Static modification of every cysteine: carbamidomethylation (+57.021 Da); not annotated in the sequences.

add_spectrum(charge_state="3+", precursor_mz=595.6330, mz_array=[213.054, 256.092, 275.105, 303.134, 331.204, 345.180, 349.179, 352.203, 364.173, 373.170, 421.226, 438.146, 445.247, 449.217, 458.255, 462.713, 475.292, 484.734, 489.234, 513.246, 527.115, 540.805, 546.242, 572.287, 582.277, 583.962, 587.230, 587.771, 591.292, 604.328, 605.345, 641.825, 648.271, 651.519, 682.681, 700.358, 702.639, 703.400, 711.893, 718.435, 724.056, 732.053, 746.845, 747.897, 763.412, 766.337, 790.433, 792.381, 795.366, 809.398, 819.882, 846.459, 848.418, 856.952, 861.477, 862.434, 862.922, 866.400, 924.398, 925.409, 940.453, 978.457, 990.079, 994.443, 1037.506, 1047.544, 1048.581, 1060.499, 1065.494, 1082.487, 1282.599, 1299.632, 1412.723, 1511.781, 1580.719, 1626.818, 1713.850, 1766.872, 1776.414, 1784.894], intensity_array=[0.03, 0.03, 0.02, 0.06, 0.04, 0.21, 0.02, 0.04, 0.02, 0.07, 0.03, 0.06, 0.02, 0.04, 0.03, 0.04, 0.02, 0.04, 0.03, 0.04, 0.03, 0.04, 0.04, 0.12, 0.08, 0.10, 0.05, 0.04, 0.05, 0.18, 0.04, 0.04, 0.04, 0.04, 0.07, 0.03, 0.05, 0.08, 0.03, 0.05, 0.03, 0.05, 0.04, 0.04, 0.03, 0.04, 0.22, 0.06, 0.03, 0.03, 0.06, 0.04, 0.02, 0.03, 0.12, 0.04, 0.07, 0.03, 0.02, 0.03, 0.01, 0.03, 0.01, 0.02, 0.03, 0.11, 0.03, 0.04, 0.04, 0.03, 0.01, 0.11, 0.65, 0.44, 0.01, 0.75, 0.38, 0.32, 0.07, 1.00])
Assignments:
ion	m/z
y(14)	1626.818
y(12)	1412.723
y(13)	1511.781
y(15)	1713.850
y(7)	790.433
a(4)	345.180
y(5)	604.328
y(8)	861.477
y(9)	1047.544
y(11)	1299.632
b(11)-H2O 2+	582.277
y(6)	703.400
b(4)	373.170
b(15) 2+	819.882
b(11) 2+	591.292
y(6) 2+	352.203
b(8) 2+	462.713
b(13)-H2O 2+	746.845
y(13)-NH3 2+	747.897
b(3)-H2O	256.092
b(9)-H2O 2+	489.234
y(4)-NH3	458.255
b(10)	1082.487
y(15)-H2O 2+	848.418
y(4)	475.292
y(11)-NH3	1282.599
Best hit: ASDVIDHWASVEK(+72.02)AGK
Assignment confidence: 85%
Next best: other, probability 15%
Modified residues: lactylation on K13; Chemical formula: C78H121N21O27; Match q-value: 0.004; Species: Mus musculus; Precursor neutral mass: 1783.877 Da; Cleavage: one end was not made by the enzyme

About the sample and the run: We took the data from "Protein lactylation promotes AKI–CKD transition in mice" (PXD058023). Sample: Mus musculus. Experimental condition: material: kidney. For digestion, trypsin was used. Instrument for these spectra: timsTOF Pro. The software merged each recognised isotope cluster into one peak at charge 1.